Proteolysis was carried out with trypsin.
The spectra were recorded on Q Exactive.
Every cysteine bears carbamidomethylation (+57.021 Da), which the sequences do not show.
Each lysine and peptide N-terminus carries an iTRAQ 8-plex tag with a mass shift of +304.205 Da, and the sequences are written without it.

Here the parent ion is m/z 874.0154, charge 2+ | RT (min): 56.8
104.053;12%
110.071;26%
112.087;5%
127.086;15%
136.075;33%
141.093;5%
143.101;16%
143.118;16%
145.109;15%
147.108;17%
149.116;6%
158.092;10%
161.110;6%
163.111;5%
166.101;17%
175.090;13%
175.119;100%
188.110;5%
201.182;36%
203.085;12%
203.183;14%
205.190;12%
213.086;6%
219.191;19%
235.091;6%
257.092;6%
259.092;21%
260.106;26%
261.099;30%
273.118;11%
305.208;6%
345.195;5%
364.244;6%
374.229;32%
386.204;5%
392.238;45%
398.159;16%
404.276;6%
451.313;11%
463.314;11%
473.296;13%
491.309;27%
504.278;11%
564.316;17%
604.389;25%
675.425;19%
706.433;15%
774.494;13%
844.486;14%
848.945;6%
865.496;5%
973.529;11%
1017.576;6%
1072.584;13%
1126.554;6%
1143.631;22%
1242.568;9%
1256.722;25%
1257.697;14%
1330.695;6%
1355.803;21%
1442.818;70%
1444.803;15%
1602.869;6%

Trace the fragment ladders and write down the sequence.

The uncharged mass of the precursor at m/z 874.0154 (2+) is 1746.016 Da.

From a start of water plus a proton (19.018), the y ions read from the C-terminal end:
y1 175.119: +156.101 = R
y? 504.278: +329.159 = a gap, not read here
y? 844.486: +340.208 = a gap, not read here
y? 973.529: +129.043 = E
y? 1072.584: +99.055 = V
y? 1143.631: +71.047 = A
y? 1256.722: +113.091 = L/I
y? 1355.803: +99.081 = V
Step from the last y ion to MH+: 391.22 = S with the terminal +304.21

b series from the N-terminal end, starting value H+ (1.007):
b1 392.238: +391.231 = S with the terminal +304.21
b2 491.309: +99.071 = V
b3 604.389: +113.080 = L/I
b4 675.425: +71.036 = A
b5 774.494: +99.069 = V
b7 1017.576: +243.082 = maybe D + Q, or E + N, or G + W; order not shown

b 1017.576 plus y 844.486 differs from the neutral mass plus two protons by 114.03 = N
b 1017.576 plus y 504.278 differs from the neutral mass plus two protons by 226.18 = perhaps L/I + L/I

Reading, N- to C-terminus: SVLAVEN[gap 226.18][gap 329.159]R (unresolved stretches are given as masses). L = Leu or Ile.

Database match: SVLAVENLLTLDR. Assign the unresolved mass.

226.18 Da is LL, whose residues add up to 226.168.
329.159 Da is TLD, whose residues add up to 329.159.
The peptide's calculated mass is 1746.019 Da.

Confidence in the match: 0.99
Peak annotations: imm(R-17) (112.087); y1-17 (158.092); y1 (175.119); y2-17 (273.118); whole tag (305.208); a1 (364.244); y3-17 (386.204); b1 (392.238); a2 (463.314); b2-18 (473.296); b2 (491.309); y4 (504.278); b3 (604.389); b4 (675.425); b5 (774.494); y7 (844.486); p-17(2+) (865.496); y8 (973.529); b7 (1017.576); y9 (1072.584); y10 (1143.631); y11 (1256.722); y12 (1355.803)